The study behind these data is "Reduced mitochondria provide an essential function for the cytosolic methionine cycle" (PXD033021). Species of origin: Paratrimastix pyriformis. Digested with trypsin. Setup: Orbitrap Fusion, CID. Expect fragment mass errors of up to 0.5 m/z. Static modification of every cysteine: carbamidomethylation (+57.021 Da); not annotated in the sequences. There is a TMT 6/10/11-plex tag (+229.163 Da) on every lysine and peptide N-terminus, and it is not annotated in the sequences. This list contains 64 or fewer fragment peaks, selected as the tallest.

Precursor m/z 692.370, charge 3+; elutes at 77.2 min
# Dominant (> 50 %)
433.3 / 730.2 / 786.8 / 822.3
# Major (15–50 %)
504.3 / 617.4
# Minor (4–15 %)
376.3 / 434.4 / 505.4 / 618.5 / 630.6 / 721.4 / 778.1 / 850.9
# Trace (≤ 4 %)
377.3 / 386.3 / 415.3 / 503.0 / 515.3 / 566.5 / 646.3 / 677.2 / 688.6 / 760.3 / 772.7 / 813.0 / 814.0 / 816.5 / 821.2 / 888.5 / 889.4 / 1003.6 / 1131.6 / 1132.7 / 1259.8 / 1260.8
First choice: GVEMNQDQQQAIAGK (99%)
Theoretical neutral mass: 2074.0883 Da
Share of listed intensity explained: 93%
Cleavages seen: 9 of 14
Species: Paratrimastix pyriformis
Observed mass: 2074.088 Da
Identified fragments:
- 376.3: y1+
- 377.3: y1+ 13C
- 433.3: y2+
- 434.4: y2+ 13C
- 504.3: y3+
- 505.4: y3+ 13C
- 617.4: y4+
- 618.5: y4+ 13C
- 630.6: b9++
- 646.3: b4+
- 730.2: b11++
- 786.8: b12++
- 822.3: b13++
- 850.9: b14++
- 888.5: b6+
- 889.4: b6+ 13C
- 1003.6: b7+
- 1131.6: b8+
- 1132.7: b8+ 13C